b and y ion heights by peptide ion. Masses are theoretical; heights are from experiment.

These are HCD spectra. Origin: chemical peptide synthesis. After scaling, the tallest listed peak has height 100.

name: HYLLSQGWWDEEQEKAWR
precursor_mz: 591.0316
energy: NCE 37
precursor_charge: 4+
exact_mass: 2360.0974
ions:
  175.119: 51  # y1
  301.130: 100  # b2
  361.198: 34  # y2
  414.214: 78  # b3
  432.235: 62  # y3
  527.298: 75  # b4
  538.262: 37  # y8++
  560.330: 47  # y4
  595.775: 93  # y9++
  614.330: 13  # b5
  688.815: 71  # y10++
  689.373: 59  # y5
  799.410: 48  # b7
  810.365: 10  # y12++
  817.432: 39  # y6
  946.474: 39  # y7
  1075.517: 38  # y8
  1190.544: 57  # y9
  1376.623: 11  # y10

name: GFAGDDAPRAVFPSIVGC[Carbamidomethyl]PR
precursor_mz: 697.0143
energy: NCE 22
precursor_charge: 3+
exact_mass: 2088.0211
ions:
  205.097: 40  # b2
  272.172: 2  # y2
  276.134: 49  # b3
  294.650: 3  # y5++
  333.156: 5  # b4
  351.192: 3  # y6++
  432.202: 4  # y3
  443.234: 100  # y8++
  448.183: 6  # b5
  479.723: 9  # b10++
  489.224: 48  # y4
  516.768: 33  # y9++
  529.257: 25  # b11++
  563.210: 2  # b6
  588.292: 47  # y5
  602.791: 32  # b12++
  634.247: 7  # b7
  651.317: 7  # b13++
  694.833: 9  # b14++
  701.376: 12  # y6
  728.398: 32  # y13++
  751.375: 9  # b15++
  763.917: 12  # y14++
  788.408: 17  # y7
  800.910: 9  # b16++
  821.430: 26  # y15++
  878.944: 12  # y16++
  885.461: 57  # y8
  907.454: 94  # y17++
  942.973: 59  # y18++
  958.438: 3  # b10
  1032.530: 10  # y9
  1057.506: 21  # b11
  1204.575: 34  # b12

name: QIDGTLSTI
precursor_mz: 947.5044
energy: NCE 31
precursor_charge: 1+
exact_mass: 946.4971
ions:
  233.150: 35  # y2
  242.150: 86  # b2
  320.182: 13  # y3
  357.177: 24  # b3
  414.198: 26  # b4
  515.246: 100  # b5
  628.330: 37  # b6
  715.362: 17  # b7
  816.410: 32  # b8

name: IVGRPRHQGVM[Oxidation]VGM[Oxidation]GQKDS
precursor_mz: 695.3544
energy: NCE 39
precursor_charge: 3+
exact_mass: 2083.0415
ions:
  106.050: 6  # y1
  213.160: 15  # b2
  221.077: 12  # y2
  340.222: 11  # b6++
  349.172: 96  # y3
  408.751: 8  # b7++
  426.282: 32  # b4
  472.780: 14  # b8++
  501.291: 21  # b9++
  534.252: 8  # y5
  550.825: 43  # b10++
  624.343: 68  # b11++
  673.877: 18  # b12++
  702.388: 100  # b13++
  775.906: 23  # b14++
  868.446: 39  # b16++

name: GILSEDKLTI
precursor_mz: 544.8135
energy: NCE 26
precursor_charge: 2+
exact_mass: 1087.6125
ions:
  132.102: 31  # y1
  171.113: 48  # b2
  233.150: 28  # y2
  284.197: 28  # b3
  346.234: 1  # y3
  359.703: 1  # y6++
  371.229: 8  # b4
  403.219: 1  # y7++
  428.742: 1  # b8++
  459.761: 43  # y8++
  474.329: 4  # y4
  479.266: 8  # b9++
  500.271: 2  # b5
  516.303: 1  # y9++
  589.356: 17  # y5
  615.298: 2  # b6
  718.398: 31  # y6
  743.393: 7  # b7
  805.430: 100  # y7
  856.477: 31  # b8
  918.514: 55  # y8
  957.525: 31  # b9

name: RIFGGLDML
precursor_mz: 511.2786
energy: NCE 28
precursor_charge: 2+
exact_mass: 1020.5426
ions:
  132.102: 26  # y1
  263.142: 12  # y2
  380.211: 4  # b7++
  417.261: 4  # b3
  531.304: 5  # b5
  644.388: 11  # b6
  759.415: 100  # b7
  890.455: 39  # b8

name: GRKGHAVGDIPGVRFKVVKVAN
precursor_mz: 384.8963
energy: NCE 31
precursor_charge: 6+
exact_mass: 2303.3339
ions:
  133.061: 15  # y1
  179.440: 1  # b5+++
  204.098: 4  # y2
  214.130: 2  # b2
  253.169: 1  # y7+++
  265.668: 1  # y5++
  268.656: 16  # b5++
  293.491: 3  # b9+++
  303.166: 1  # y3
  304.175: 33  # b6++
  315.203: 1  # y6++
  342.225: 1  # b3
  353.709: 20  # b7++
  379.250: 3  # y7++
  382.220: 11  # b8++
  399.246: 1  # b4
  406.256: 1  # y11+++
  431.261: 3  # y4
  438.607: 34  # y12+++
  439.733: 100  # b9++
  496.275: 3  # b10++
  530.330: 6  # y5
  536.305: 8  # b5
  580.369: 2  # y10++
  607.342: 4  # b6
  608.880: 13  # y11++
  629.398: 2  # y6
  657.406: 4  # y12++
  706.411: 1  # b7
  757.493: 1  # y7
  763.432: 1  # b8
  878.459: 1  # b9

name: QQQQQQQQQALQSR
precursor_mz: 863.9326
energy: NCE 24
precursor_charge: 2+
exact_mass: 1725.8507
ions:
  175.119: 23  # y1
  257.124: 47  # b2
  262.151: 84  # y2
  385.183: 53  # b3
  390.210: 100  # y3
  503.294: 50  # y4
  513.242: 28  # b4
  574.331: 58  # y5
  641.300: 20  # b5
  702.389: 46  # y6
  830.448: 41  # y7
  958.506: 44  # y8
  1025.476: 14  # b8
  1086.565: 54  # y9
  1214.624: 41  # y10
  1342.682: 19  # y11
  1470.741: 15  # y12

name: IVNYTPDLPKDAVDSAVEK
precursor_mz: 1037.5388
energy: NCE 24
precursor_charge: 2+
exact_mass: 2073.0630
ions:
  147.113: 4  # y1
  213.160: 4  # b2
  276.155: 12  # y2
  327.203: 18  # b3
  375.224: 9  # y3
  446.261: 3  # y4
  490.266: 12  # b4
  533.293: 26  # y5
  591.314: 39  # b5
  648.320: 6  # y6
  742.386: 36  # y14++
  792.909: 21  # y15++
  803.393: 6  # b7
  818.425: 8  # y8
  850.430: 5  # b16++
  874.441: 16  # y16++
  899.965: 4  # b17++
  916.477: 9  # b8
  931.463: 39  # y17++
  933.452: 5  # y9
  964.486: 10  # b18++
  980.997: 10  # y18++
  1158.600: 36  # y11
  1256.652: 5  # b11
  1271.684: 17  # y12
  1386.711: 2  # y13
  1483.764: 100  # y14
  1541.785: 20  # b14
  1584.812: 16  # y15
  1699.854: 5  # b16
  1747.875: 3  # y16
  1798.922: 6  # b17
  1927.965: 4  # b18